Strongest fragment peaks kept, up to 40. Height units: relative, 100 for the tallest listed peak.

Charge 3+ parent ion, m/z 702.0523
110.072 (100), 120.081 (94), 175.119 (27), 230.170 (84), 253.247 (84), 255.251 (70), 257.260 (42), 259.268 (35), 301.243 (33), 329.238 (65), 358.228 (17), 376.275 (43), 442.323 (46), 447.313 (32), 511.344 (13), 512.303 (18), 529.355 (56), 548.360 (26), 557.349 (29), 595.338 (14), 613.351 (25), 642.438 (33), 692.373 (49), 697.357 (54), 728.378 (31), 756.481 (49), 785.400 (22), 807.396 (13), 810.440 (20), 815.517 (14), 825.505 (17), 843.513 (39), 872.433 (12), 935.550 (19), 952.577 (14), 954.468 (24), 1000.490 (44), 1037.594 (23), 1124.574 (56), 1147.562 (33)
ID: [TMT6plex]-VISLNSHGLFDFEQLR
P(correct): 0.99
Lower-ranked matches: nothing close
Formula: C93[13C]4H151N24[15N]O27; Calculated monoisotopic mass: 2103.1316 Da; Intensity explained: 55%; Organism: Pisum sativum; Precursor neutral mass: 2103.135 Da; Order not fixed by the main ion series: F12-L15
Matched peaks: 175.119 = y1 | 692.373 = y5 | 807.396 = y6 | 954.468 = y7 | 1124.574 = y9 | 329.238 = b1 | 442.323 = b2 | 529.355 = b3 | 642.438 = b4 | 756.481 = b5 | 843.513 = b6 | 1037.594 = b8 | 511.344 = b3-H2O | 825.505 = b6-H2O | 301.243 = a1 | 815.517 = a6 | 110.072 = imm H | 120.081 = imm F | 230.170 = intact tag

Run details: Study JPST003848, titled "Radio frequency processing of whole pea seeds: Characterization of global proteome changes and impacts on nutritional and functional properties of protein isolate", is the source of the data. Species: Lathyrus oleraceus subsp. oleraceus. Experimental condition: material: seed protein isolate. Cleaved with trypsin. Mass spectrometer used: Q Exactive.